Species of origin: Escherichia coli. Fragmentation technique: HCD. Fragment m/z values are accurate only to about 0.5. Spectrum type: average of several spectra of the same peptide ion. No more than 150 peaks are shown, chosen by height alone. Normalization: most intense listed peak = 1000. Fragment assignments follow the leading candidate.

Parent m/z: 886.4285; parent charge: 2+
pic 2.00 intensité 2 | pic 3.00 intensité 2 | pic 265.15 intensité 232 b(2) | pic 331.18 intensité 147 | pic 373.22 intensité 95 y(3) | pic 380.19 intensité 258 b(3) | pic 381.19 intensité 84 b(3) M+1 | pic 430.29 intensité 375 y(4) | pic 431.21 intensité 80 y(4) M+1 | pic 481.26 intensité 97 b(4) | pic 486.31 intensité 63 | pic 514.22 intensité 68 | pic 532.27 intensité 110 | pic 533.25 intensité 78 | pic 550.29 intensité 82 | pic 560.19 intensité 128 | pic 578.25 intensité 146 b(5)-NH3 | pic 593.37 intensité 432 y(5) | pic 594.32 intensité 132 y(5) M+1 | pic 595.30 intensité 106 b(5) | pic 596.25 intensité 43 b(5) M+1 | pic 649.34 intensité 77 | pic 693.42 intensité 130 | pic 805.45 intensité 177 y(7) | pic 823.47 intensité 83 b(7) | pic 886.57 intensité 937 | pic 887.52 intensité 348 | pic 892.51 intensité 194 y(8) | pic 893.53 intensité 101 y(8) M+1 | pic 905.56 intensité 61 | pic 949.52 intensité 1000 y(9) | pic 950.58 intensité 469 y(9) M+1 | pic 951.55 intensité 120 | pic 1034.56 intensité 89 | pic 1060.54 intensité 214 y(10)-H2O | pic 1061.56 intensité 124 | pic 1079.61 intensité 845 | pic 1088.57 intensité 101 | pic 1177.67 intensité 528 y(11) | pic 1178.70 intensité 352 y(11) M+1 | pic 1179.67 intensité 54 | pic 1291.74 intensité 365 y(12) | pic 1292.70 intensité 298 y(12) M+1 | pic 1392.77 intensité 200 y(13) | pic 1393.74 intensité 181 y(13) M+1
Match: TYDTNVEGSIVYGTPR
How sure: confident, 99%
Mods: none | Elemental formula: C77H118N20O28 | Explained intensity: 64% | Backbone bonds with an ion: 10 of 15 | Source protein: Hydroxamate siderophore receptor FhuE (fhuE, P16869) | Taxon: Escherichia coli | Order not fixed by the main ion series: T1-Y2, V6-E7, I10-V11, T14-R16